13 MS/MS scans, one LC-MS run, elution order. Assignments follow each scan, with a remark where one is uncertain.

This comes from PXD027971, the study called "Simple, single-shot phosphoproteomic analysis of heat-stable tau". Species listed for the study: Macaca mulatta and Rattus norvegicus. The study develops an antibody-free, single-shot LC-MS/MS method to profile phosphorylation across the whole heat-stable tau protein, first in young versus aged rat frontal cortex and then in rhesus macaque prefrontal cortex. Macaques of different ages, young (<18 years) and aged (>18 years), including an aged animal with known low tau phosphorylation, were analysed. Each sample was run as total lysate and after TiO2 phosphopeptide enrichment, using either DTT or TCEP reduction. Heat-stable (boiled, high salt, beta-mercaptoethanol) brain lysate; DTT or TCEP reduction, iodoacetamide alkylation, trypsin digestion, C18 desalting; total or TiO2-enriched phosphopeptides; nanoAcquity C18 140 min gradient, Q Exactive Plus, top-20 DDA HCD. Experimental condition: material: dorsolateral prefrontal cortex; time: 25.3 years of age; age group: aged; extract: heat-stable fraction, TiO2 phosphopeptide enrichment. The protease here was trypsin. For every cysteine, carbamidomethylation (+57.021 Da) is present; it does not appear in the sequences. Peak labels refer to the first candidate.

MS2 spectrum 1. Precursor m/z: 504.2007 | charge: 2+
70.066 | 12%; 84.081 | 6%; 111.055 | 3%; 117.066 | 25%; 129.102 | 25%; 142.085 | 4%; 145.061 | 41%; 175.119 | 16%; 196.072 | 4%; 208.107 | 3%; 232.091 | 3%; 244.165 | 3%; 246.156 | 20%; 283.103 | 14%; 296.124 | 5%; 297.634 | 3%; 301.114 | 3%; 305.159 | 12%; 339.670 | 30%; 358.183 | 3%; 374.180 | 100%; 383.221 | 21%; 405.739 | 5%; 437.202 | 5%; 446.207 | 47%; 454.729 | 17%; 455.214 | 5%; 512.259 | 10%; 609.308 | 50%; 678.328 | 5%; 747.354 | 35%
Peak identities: 175.12: y1 +R, 246.16: y2 +A, 512.26: y4 +EH, 609.31: y5 +P, 305.16: y5 2+, 145.06: b2 +SG, 232.09: b3 +S, 678.33: y6-H3PO4, 339.67: y6-H3PO4 2+, 301.11: b4-H3PO4, 117.07: a2, 455.21: precursor-H3PO4 2+, 70.07: immonium P
Ranking: {"SGSS(+79.97)PEHAR": "99%"}
Modifications: phosphorylation on S4; Precursor error: -0.1 ppm; Bond coverage: 6 of 8; Protein: Coiled-coil domain containing 85A (CCDC85A, A0A1D5QUR1); Measured neutral mass: 1006.387 Da

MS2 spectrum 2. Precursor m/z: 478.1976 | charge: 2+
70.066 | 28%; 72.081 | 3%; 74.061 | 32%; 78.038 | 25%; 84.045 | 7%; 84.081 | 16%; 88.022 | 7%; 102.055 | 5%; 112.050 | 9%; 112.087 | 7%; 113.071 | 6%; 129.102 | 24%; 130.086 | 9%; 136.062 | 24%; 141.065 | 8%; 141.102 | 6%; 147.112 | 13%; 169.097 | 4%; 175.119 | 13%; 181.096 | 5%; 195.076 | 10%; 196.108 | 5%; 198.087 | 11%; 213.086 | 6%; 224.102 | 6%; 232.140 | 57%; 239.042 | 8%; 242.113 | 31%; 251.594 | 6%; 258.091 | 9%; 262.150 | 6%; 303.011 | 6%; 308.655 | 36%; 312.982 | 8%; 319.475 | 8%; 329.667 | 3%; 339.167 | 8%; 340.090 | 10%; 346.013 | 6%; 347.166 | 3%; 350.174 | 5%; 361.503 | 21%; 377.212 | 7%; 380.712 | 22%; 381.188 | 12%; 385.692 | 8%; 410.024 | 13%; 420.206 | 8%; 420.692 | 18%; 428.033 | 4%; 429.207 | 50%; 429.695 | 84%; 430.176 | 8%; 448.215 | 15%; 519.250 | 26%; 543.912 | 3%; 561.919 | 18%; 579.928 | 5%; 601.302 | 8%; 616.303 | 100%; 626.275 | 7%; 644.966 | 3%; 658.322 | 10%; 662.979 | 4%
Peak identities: 175.12: y1 +R, 232.14: y2 +G, 347.17: y3 +D, 448.22: y4 +T, 519.25: y5 +A, 616.30: y6 +P, 308.66: y6 2+, 340.09: b3 +SAT(+79.97), 350.17: y7-H3PO4 2+, 385.69: y8-H3PO4 2+, 141.07: b2-H2O, 242.11: b3-H3PO4, 339.17: b4-H3PO4, 626.28: b7-H3PO4, 429.21: precursor-H3PO4 2+, 141.10: int PA-CO, 169.10: int PA, 70.07: immonium P, 74.06: immonium T, 112.09: immonium R-NH3
Ranking: {"SAT(+79.97)PATDGR": "55%", "S(+79.97)ATPATDGR": "45%"}
Measured neutral mass: 954.381 Da

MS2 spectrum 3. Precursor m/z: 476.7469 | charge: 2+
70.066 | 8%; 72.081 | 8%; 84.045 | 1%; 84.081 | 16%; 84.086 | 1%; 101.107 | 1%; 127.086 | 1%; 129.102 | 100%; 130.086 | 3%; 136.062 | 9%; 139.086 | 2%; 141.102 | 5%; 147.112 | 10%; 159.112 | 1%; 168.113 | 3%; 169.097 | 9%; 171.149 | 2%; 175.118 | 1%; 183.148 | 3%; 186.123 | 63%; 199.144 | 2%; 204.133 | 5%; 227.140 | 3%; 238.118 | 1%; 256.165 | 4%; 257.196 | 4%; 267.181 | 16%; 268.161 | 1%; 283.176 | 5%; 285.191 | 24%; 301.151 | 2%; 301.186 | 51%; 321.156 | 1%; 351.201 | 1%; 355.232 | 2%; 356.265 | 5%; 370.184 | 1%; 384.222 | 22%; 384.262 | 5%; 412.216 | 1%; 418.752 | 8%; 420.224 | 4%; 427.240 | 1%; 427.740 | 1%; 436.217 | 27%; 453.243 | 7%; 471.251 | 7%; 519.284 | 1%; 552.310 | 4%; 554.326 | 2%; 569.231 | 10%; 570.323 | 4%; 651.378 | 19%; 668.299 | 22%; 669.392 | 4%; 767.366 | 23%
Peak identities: 147.11: y1 +K, 204.13: y2 +G, 301.19: y3 +P, 569.23: y5 +ST(+79.97), 668.30: y6 +V, 767.37: y7 +V, 186.12: b2 +GK, 285.19: b3 +V, 384.26: b4 +V, 129.10: y1-H2O, 130.09: y1-NH3, 283.18: y3-H2O, 384.22: y4-H3PO4, 471.25: y5-H3PO4, 570.32: y6-H3PO4, 669.39: y7-H3PO4, 168.11: b2-H2O, 169.10: b2-NH3, 267.18: b3-H2O, 554.33: b6-H3PO4, 651.38: b7-H3PO4, 257.20: a3, 356.27: a4, 171.15: int VV-CO, 199.14: int VV, 70.07: immonium P, 72.08: immonium V, 84.08: immonium K-NH3, 101.11: immonium K
Ranking: {"GKVVST(+79.97)PGK": "90%", "GKVVS(+79.97)TPGK": "5%"}
Modifications: phosphorylation on T6; Precursor error: +0.2 ppm; Bond coverage: 6 of 8; Protein: G protein-regulated inducer of neurite outgrowth 1 (GPRIN1, H9FPJ5); Measured neutral mass: 951.479 Da

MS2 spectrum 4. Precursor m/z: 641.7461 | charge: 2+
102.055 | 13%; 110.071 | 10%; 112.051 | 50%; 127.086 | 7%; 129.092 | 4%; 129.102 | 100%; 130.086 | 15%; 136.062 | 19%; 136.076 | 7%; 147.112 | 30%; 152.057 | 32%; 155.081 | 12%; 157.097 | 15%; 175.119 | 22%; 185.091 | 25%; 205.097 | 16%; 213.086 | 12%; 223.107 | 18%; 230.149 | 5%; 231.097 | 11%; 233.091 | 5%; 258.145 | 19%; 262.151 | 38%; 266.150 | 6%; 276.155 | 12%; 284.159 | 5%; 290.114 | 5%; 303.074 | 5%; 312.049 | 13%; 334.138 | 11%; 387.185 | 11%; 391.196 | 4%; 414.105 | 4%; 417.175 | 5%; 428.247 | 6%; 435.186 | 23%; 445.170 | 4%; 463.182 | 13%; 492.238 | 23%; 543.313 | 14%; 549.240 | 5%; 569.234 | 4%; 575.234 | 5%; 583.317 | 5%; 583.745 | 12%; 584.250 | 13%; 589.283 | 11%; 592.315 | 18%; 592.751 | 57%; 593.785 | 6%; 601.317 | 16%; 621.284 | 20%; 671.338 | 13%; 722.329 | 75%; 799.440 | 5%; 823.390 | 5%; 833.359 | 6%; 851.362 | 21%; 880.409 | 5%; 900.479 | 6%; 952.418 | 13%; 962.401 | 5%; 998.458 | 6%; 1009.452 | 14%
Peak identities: 175.12: y1 +R, 262.15: y2 +S, 391.20: y3 +E, 492.24: y4 +T, 621.28: y5 +E, 722.33: y6 +T, 851.36: y7 +E, 952.42: y8 +T, 833.36: y7-H2O, 549.24: y9-H2O 2+, 233.09: b2-H3PO4, 334.14: b3-H3PO4, 414.11: b3-H2O, 463.18: b4-H3PO4, 303.07: a2, 592.75: precursor-H3PO4 2+, 102.06: immonium E, 136.08: immonium Y
Ranking: {"S(+79.97)YTETETESR": "98%"}
Modifications: phosphorylation on S1; Precursor error: +1.1 ppm; Bond coverage: 8 of 9; Measured neutral mass: 1281.478 Da

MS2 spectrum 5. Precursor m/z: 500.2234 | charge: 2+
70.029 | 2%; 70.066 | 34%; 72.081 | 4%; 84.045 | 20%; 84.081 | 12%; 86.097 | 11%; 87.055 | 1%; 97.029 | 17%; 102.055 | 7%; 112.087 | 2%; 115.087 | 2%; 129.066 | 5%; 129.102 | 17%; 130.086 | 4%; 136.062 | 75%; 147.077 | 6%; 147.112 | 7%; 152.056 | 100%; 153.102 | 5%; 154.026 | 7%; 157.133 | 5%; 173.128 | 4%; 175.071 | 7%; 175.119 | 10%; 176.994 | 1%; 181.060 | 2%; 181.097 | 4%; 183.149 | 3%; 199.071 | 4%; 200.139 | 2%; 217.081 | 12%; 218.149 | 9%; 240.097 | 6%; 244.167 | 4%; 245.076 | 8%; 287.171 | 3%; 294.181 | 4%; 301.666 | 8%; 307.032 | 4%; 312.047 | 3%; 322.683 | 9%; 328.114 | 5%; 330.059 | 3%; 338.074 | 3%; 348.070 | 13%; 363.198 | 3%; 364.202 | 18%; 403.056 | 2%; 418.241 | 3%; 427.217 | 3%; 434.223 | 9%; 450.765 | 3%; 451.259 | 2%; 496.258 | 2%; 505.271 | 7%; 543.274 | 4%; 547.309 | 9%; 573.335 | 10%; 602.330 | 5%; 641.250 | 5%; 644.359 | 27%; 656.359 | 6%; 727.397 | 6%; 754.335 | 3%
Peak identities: 147.11: y1 +K, 218.15: y2 +A, 434.22: y4 +SE, 547.31: y5 +L, 644.36: y6 +P, 322.68: y6 2+, 175.07: b2 +SS, 129.10: y1-H2O, 130.09: y1-NH3, 200.14: y2-H2O, 727.40: y7-H3PO4, 364.20: y7-H3PO4 2+, 338.07: b3-H2O, 147.08: a2, 427.22: int PLSE, 70.07: immonium P, 84.05: immonium E-H2O, 84.08: immonium K-NH3, 86.10: immonium L/I, 102.06: immonium E
Ranking: {"SST(+79.97)PLSEAK": "99%"}
Modifications: phosphorylation on T3; Precursor error: +0.1 ppm; Bond coverage: 6 of 8; Measured neutral mass: 998.432 Da

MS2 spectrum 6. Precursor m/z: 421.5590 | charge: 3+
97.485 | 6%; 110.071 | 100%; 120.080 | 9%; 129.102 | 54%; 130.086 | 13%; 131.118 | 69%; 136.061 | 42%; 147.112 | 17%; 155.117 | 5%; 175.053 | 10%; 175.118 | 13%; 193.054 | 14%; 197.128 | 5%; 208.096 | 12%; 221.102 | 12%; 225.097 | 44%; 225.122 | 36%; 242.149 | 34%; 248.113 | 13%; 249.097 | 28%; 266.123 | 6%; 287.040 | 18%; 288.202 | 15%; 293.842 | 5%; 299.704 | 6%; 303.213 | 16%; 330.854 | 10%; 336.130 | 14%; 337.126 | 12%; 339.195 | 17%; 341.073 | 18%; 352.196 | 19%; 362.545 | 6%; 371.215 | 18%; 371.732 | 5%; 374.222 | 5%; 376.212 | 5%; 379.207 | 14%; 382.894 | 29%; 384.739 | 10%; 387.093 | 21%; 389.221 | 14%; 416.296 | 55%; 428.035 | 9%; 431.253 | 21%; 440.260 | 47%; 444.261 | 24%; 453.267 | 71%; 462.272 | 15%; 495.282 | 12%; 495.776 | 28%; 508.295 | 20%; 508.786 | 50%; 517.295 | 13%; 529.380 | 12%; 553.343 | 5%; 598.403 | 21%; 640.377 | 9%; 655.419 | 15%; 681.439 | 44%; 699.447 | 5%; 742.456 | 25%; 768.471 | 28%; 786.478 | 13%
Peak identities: 147.11: y1 +K, 303.21: y2 +R, 416.30: y3 +L, 529.38: y4 +I, 242.15: b2 +LQ, 379.21: b3 +H, 129.10: y1-H2O, 130.09: y1-NH3, 598.40: y5-H3PO4, 299.70: y5-H3PO4 2+, 699.45: y6-H3PO4, 786.48: y7-H3PO4, 462.27: y8-H3PO4 2+, 225.12: b2-NH3, 110.07: immonium H
Ranking: {"LQHSTS(+79.97)ILRK": "98%"}
Modifications: phosphorylation on S6; Precursor error: +0.6 ppm; Bond coverage: 6 of 9; Measured neutral mass: 1261.655 Da

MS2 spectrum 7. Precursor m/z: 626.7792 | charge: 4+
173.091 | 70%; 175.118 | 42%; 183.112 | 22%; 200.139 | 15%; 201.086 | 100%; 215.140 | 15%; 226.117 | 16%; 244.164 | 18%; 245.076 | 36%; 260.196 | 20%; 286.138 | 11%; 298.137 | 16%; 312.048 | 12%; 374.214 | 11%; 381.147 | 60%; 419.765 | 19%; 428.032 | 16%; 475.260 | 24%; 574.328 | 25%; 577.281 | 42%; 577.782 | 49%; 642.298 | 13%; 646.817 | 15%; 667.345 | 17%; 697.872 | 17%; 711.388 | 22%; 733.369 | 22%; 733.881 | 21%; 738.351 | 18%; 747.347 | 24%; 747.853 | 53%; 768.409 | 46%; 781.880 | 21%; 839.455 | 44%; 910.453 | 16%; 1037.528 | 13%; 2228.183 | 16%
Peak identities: 175.12: y1 +R, 374.21: y3 +QA, 475.26: y4 +T, 574.33: y5 +V, 711.39: y6 +H, 768.41: y7 +G, 839.46: y8 +A, 577.78: y11 2+ +DEA, 642.30: y12 2+ +E, 201.09: b2 +AE, 781.88: y15-H3PO4 2+, 173.09: a2, 245.08: int ED, 286.14: int IGD
Ranking: {"AEEAGIGDTPS(+79.97)LEDEAAGHVTQAR": "80%", "AEEAGIGDT(+79.97)PSLEDEAAGHVTQAR": "20%"}
Protein: Microtubule-associated protein tau (MAPT, P57786); Measured neutral mass: 2503.088 Da

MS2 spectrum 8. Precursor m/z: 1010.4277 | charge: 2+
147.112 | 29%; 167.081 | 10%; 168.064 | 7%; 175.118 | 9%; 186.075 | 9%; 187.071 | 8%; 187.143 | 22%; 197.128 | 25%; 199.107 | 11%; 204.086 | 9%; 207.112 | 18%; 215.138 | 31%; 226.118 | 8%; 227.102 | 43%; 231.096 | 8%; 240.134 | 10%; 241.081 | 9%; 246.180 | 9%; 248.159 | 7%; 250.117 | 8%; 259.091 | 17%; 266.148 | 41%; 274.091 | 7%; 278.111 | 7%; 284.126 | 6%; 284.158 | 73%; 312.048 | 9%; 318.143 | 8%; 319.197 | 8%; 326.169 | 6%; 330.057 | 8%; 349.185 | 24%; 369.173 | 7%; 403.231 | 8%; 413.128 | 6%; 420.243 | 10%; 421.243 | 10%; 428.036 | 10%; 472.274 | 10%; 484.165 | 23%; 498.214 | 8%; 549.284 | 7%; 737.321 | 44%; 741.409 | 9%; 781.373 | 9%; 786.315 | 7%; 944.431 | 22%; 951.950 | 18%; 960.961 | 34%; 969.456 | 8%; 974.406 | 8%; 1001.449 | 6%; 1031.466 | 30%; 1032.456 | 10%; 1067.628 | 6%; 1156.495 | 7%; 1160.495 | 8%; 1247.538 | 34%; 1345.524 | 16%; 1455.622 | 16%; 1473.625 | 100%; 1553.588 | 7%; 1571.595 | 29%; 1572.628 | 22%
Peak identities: 147.11: y1 +K, 248.16: y2 +T, 319.20: y3 +A, 420.24: y4 +T, 549.28: y5 +E, 1345.52: y11, 1571.60: y13 +PE, 786.32: y13 2+, 215.14: b2 +IT, 781.37: y7-H3PO4, 944.43: y8-H3PO4, 1031.47: y9-H3PO4, 1160.50: y10-H3PO4, 1247.54: y11-H3PO4, 1473.63: y13-H3PO4, 1553.59: y13-H2O, 737.32: y13-H3PO4 2+, 197.13: b2-H2O, 284.16: b3-H2O, 187.14: a2, 199.11: int PE-CO, 227.10: int PE, 231.10: int ET
Ranking: {"ITSFPESESYS(+79.97)YETATK": "98%"}
Modifications: phosphorylation on S11; Precursor error: +0.5 ppm; Bond coverage: 8 of 16; Measured neutral mass: 2018.841 Da

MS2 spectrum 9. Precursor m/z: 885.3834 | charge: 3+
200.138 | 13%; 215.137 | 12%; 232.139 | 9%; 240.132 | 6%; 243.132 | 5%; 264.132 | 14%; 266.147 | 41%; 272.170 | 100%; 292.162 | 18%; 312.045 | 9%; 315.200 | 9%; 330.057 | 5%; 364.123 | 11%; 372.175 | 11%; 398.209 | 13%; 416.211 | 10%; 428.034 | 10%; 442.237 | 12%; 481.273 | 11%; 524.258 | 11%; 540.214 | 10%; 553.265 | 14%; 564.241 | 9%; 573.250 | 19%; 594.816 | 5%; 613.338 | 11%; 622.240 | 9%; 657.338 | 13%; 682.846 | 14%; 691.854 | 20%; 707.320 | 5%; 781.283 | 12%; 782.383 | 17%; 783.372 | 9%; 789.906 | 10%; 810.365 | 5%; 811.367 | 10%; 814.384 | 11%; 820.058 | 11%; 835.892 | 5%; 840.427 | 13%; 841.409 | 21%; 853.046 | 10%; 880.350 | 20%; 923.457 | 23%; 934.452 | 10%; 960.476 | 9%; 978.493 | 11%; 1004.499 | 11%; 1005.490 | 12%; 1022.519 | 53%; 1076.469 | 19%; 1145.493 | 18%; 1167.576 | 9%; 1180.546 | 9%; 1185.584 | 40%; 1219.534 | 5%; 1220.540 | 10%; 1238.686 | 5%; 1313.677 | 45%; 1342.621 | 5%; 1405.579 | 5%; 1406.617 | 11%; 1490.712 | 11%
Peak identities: 573.25: y4, 841.41: b7, 978.49: b8 +H, 1145.49: b9 +S(+79.97), 960.48: b8-H2O, 524.26: b9-H3PO4 2+, 564.24: b9-H2O 2+
Ranking: {"LMRHMATHS(+79.97)PQKSHQCAHCEK": "55%"}
Measured neutral mass: 2653.128 Da

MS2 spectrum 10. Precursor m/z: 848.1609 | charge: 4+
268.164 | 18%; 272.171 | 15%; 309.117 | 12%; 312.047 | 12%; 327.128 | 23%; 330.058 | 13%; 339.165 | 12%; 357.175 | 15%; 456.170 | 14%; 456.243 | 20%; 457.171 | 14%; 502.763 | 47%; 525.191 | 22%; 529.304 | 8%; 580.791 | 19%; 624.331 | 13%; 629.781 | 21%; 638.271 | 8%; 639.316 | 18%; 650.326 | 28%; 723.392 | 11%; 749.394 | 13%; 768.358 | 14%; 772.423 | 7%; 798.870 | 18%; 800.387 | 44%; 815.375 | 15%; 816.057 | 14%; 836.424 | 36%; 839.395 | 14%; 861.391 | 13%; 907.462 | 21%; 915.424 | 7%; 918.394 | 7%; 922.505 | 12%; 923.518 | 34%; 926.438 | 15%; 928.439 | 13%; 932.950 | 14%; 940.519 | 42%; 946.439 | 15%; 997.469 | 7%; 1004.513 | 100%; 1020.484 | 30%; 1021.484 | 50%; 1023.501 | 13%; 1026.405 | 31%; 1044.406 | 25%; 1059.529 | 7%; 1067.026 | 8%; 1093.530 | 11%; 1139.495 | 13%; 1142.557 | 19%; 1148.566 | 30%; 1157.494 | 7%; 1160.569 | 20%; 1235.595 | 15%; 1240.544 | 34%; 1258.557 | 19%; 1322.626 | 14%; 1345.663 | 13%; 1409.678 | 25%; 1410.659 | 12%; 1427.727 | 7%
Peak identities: 650.33: y5, 749.39: y6 +V, 836.42: y7 +S, 907.46: y8 +A, 1004.51: y9 +P, 502.76: y9 2+, 1148.57: y11 +GS, 1235.60: y12 +S, 1322.63: y13 +S, 1409.68: y14 +S, 932.95: y19 2+, 1044.41: b10, 1157.49: b11 +I, 1258.56: b12 +T, 629.78: b12 2+, 772.42: y7-CH4SO, 940.52: y9-CH4SO, 1345.66: y14-CH4SO, 946.44: b10-H3PO4, 1026.41: b10-H2O, 1059.53: b11-H3PO4, 1139.50: b11-H2O, 1160.57: b12-H3PO4, 1240.54: b12-H2O, 580.79: b12-H3PO4 2+, 1427.73: b15-H3PO4, 268.16: int PVA, 357.18: int APTS, 456.24: int PTSAV
Ranking: {"KLS(+79.97)TTGSSDSITPVAPTSAVSSSGSPASVM(+15.99)TNIR": "25%", "KLSTTGS(+79.97)SDSITPVAPTSAVSSSGSPASVM(+15.99)TNIR": "20%", "KLSTTGSS(+79.97)DSITPVAPTSAVSSSGSPASVM(+15.99)TNIR": "15%", "KLST(+79.97)TGSSDSITPVAPTSAVSSSGSPASVM(+15.99)TNIR": "10%"}
Measured neutral mass: 3388.614 Da

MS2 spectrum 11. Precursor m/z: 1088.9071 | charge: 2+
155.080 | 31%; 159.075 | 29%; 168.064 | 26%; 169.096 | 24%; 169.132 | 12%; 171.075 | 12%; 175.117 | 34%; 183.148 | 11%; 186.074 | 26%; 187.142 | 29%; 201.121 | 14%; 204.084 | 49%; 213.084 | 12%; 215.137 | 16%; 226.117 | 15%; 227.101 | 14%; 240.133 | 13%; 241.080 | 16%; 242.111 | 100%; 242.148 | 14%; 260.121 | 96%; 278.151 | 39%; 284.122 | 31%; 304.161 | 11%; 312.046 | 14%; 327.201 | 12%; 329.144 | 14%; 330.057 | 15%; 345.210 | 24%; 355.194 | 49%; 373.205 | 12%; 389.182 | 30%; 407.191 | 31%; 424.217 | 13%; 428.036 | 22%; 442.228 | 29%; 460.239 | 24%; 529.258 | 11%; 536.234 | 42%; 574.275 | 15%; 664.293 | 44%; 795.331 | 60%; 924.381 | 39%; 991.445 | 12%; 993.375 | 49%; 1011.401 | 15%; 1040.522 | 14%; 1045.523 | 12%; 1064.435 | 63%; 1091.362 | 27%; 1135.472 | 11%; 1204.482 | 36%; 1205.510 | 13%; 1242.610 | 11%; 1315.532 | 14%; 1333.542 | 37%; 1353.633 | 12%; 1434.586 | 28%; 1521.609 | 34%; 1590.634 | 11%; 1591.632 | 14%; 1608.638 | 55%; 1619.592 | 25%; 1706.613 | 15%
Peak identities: 278.15: y2 +MK, 407.19: y3 +E, 536.23: y4 +E, 664.29: y5 +Q, 795.33: y6 +M, 924.38: y7 +E, 1091.36: y8 +S(+79.97), 159.08: b2 +SA, 260.12: b3 +T, 373.21: b4 +L, 460.24: b5 +S, 389.18: y3-H2O, 1064.44: y9-H3PO4, 1135.47: y10-H3PO4, 1619.59: y14-H3PO4, 1706.61: y15-H3PO4, 242.11: b3-H2O, 355.19: b4-H2O, 442.23: b5-H2O, 529.26: b6-H2O, 345.21: a4, 187.14: int TL-CO, 201.12: int LS, 215.14: int TL
Ranking: {"SATLSST(+79.97)ESAAS(+79.97)EMQEEMK": "55%", "SATLSST(+79.97)ES(+79.97)AASEMQEEMK": "15%", "SATLSS(+79.97)TESAAS(+79.97)EMQEEMK": "15%", "SATLSS(+79.97)TES(+79.97)AASEMQEEMK": "10%"}
Measured neutral mass: 2175.800 Da

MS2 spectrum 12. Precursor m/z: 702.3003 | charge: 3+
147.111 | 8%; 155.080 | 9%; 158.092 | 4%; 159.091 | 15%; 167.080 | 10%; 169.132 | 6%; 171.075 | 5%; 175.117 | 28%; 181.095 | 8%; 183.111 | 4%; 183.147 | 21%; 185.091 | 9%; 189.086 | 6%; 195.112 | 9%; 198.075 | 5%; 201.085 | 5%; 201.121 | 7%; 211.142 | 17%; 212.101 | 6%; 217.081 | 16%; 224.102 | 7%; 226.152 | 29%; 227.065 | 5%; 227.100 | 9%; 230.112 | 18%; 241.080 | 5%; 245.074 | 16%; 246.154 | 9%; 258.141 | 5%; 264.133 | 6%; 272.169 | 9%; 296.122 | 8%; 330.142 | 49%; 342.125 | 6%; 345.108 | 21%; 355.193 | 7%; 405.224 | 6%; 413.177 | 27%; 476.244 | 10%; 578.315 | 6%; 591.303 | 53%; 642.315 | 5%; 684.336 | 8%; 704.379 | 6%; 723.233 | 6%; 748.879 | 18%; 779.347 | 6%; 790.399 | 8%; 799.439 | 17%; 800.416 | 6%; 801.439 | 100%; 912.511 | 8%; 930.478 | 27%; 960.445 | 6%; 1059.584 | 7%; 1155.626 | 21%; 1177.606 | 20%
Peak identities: 175.12: y1 +R, 405.22: y3 +VM, 591.30: y4 +W, 704.38: y5 +I, 801.44: y6 +P, 930.48: y7 +E, 1155.63: y9 +PK, 578.32: y9 2+, 748.88: y12 2+ +PDE, 158.09: y1-NH3, 790.40: y13-H3PO4 2+, 960.45: y15-H2O 2+, 167.08: b2-H3PO4, 330.14: b3-H3PO4, 723.23: b6-H3PO4, 183.15: int PI-CO, 211.14: int PI, 217.08: int DE-CO, 226.15: int PK, 227.07: int DE-H2O, 227.10: int EP, 245.07: int DE, 258.14: int KE, 342.13: int PDE, 355.19: int EPK, 159.09: immonium W
Ranking: {"S(+79.97)PYT(+79.97)PDEPKEPIWVMR": "95%"}
Modifications: phosphorylation on S1 and phosphorylation on T4; Precursor error: +0.6 ppm; Bond coverage: 8 of 15; Measured neutral mass: 2103.879 Da

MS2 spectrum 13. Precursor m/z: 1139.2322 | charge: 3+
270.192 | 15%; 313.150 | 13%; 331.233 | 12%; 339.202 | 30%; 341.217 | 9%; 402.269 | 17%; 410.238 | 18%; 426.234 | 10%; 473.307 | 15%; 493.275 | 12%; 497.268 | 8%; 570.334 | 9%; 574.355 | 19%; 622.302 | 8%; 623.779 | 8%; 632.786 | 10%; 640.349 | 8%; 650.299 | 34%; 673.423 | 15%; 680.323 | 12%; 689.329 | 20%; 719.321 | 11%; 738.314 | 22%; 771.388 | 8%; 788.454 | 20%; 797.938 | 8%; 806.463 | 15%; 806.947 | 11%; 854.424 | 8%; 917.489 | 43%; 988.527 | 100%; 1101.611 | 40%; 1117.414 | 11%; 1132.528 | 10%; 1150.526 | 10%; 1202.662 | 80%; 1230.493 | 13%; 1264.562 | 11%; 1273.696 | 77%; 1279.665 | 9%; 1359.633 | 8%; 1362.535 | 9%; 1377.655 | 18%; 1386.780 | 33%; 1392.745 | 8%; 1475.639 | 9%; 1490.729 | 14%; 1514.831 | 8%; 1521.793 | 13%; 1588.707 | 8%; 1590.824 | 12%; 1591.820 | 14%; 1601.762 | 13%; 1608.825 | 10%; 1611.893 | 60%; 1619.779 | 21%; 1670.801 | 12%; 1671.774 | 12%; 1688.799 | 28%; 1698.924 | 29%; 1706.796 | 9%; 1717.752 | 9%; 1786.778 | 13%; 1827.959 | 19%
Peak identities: 331.23: y3 +LAK, 402.27: y4 +A, 473.31: y5 +A, 574.36: y6 +T, 673.42: y7 +V, 788.45: y8 +D, 917.49: y9 +E, 988.53: y10 +A, 1101.61: y11 +L, 1202.66: y12 +T, 1273.70: y13 +A, 1386.78: y14 +L, 1514.83: y15 +Q, 1611.89: y16 +P, 1698.92: y17 +S, 1827.96: y18 +E, 270.19: b2 +RL, 650.30: b5 +S(+79.97)NV, 1362.54: b12, 1475.64: b13 +L, 738.31: b13 2+, 1588.71: b14 +L, 1717.75: b15 +E, 797.94: y16-NH3 2+, 719.32: b6-H3PO4, 1117.41: b10-H2O, 1150.53: b11-H3PO4, 1230.49: b11-H2O, 1264.56: b12-H3PO4, 632.79: b12-H3PO4 2+, 1377.66: b13-H3PO4, 689.33: b13-H3PO4 2+, 1490.73: b14-H3PO4, 1619.78: b15-H3PO4, 1706.80: b16-H3PO4, 1786.78: b16-H2O, 622.30: a5, 313.15: int SPQ, 339.20: int PQL, 341.22: int INL, 410.24: int PQLA, 426.23: int SPQL
Ranking: {"RLS(+79.97)NVS(+79.97)SSGSINLLESPQLATLAEDVTAALAK": "30%", "RLS(+79.97)NVSSS(+79.97)GSINLLESPQLATLAEDVTAALAK": "15%", "RLS(+79.97)NVSS(+79.97)SGSINLLESPQLATLAEDVTAALAK": "15%", "RLSNVS(+79.97)S(+79.97)SGSINLLESPQLATLAEDVTAALAK": "10%"}
Measured neutral mass: 3414.675 Da